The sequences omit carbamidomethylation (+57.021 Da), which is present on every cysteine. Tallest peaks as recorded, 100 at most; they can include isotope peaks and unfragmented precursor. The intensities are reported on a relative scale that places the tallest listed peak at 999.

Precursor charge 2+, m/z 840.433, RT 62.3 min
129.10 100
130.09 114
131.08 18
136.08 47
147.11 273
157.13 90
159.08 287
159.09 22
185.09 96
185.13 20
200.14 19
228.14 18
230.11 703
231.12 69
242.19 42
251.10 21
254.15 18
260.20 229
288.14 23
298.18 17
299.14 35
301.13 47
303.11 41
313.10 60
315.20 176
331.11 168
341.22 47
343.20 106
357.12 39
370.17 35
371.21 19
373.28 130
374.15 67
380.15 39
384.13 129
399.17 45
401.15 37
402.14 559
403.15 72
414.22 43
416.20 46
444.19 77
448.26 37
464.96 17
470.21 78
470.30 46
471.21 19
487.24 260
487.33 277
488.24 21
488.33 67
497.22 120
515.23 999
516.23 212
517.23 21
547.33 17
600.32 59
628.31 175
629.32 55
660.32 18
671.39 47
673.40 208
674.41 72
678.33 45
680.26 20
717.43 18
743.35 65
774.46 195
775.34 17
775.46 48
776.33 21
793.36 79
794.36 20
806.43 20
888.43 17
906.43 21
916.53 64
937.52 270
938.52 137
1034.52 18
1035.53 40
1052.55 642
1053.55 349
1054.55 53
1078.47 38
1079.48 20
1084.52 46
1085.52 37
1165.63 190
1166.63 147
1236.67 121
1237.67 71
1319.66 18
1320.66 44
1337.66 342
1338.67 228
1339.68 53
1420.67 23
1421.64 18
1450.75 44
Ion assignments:
  129.10 y1-H2O
  130.09 y1-NH3
  136.08 imm Y
  147.11 y1
  157.13 internal-AI-CO
  159.09 imm W
  185.13 internal-AI
  200.14 internal-NL-CO
  228.14 internal-NL
  242.19 y2-H2O
  260.20 y2
  288.14 internal-TW
  301.13 internal-WN
  341.22 internal-NLL
  373.28 y3
  380.15 internal-DYT
  414.22 internal-WNL
  416.20 a4
  444.19 b4
  470.30 y4-NH3
  487.24 a5
  487.33 y4
  488.24 a5 iso1
  488.33 y4 iso1
  497.22 b5-H2O
  515.23 b5
  516.23 b5 iso1
  600.32 a6
  628.31 b6
  629.32 b6 iso1
  673.40 y5
  674.41 y5 iso1
  743.35 b7
  774.46 y6
  775.46 y6 iso1
  937.52 y7
  938.52 y7 iso1
  1052.55 y8
  1053.55 y8 iso1
  1054.55 y8 iso2
  1165.63 y9
  1166.63 y9 iso1
  1236.67 y10
  1237.67 y10 iso1
  1420.67 b12
Ranking:
1) (ac)-GAICAIDYTWNLLK [high]
2) (ac)-GACIAIDYTWNLLK [very low]
These differ by one swap of neighbours.
Modified residues: acetylation on the N-terminus; Bond coverage: 10 of 13; Order taken from the database: G1-C4

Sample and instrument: Derived from Homo sapiens. Spectra were acquired by HCD fragmentation.